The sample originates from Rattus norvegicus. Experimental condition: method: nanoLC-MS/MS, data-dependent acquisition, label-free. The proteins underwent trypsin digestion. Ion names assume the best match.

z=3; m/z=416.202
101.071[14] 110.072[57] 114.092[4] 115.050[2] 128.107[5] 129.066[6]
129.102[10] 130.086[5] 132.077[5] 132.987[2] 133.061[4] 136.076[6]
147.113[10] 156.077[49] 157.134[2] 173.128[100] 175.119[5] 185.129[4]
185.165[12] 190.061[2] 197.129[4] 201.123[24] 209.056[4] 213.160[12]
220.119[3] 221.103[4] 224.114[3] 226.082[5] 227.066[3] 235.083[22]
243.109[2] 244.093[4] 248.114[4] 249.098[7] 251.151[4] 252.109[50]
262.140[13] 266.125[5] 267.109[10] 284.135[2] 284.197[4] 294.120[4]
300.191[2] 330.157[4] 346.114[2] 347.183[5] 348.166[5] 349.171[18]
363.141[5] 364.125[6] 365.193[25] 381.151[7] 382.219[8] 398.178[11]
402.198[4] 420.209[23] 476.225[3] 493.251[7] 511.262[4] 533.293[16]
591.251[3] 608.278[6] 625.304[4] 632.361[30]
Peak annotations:
ion	m/z
y1+ +H	156.08
y2+ +Q	284.14
y3+ +N	398.18
y4+ +L	511.26
b2+ +NH	252.11
b3+ +L	365.19
b4+ +Q	493.25
b5+ +D	608.28
y2-H2O+	266.13
y2-NH3+	267.11
y3-NH3+	381.15
b2-NH3+	235.08
b3-H2O+	347.18
b3-NH3+	348.17
b4-NH3+	476.23
b5-NH3+	591.25
a2+	224.11
Imm-Q	101.07
Imm-H	110.07
ID: NHLQDQLNQH, probability 99%
PTMs: none
Order not fixed by the main ion series: N1-H2